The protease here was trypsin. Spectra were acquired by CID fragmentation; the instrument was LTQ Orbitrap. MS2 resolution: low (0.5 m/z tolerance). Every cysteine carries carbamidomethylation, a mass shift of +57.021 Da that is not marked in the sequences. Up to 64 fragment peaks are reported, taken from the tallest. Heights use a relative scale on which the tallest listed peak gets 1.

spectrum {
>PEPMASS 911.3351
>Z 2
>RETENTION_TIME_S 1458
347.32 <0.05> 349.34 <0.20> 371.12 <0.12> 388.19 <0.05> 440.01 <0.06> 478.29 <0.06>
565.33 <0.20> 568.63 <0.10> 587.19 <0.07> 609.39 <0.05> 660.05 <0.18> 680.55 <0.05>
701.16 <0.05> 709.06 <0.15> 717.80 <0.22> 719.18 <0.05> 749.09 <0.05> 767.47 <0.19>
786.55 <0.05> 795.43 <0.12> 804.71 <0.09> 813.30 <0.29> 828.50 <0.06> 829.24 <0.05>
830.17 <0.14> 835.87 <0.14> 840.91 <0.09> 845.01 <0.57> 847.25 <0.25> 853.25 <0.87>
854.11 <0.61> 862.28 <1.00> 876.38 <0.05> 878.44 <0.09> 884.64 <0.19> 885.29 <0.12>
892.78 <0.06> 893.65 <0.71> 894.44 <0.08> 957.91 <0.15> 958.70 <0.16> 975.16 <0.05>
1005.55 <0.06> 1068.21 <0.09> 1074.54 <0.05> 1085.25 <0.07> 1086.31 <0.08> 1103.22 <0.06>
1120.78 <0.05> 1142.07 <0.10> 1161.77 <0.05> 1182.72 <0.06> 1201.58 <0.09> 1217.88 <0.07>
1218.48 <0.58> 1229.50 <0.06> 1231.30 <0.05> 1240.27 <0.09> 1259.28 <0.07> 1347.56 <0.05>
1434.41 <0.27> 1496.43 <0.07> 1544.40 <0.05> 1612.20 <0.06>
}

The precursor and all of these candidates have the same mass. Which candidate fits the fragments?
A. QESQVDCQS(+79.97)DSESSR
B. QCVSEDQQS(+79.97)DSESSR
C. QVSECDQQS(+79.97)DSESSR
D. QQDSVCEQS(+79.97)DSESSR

QCVSEDQQS(+79.97)DSESSR, option B. Tally of matched b and y ions: 8 for A, 16 for B, 11 for C and 8 for D.

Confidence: 0.98
Ions assigned: 349.34 (y3), 478.29 (y4), 565.33 (y5), 1103.22 (y9), 1218.48 (y10), 1347.56 (y11), 1434.41 (y12), 717.80 (y12^2), 767.47 (y13^2), 388.19 (b3), 719.18 (b6), 749.09 (y7-H3PO4), 1005.55 (y9-H3PO4), 1085.25 (y9-H2O), 1086.31 (y9-NH3), 371.12 (b3-NH3), 587.19 (b5-NH3), 701.16 (b6-H2O), 1240.27 (b10-NH3), 1229.50 (a10), 830.17 (y7-NH3 or b7-NH3), 847.25 (y7 or b7), 862.28 (p-H3PO4^2)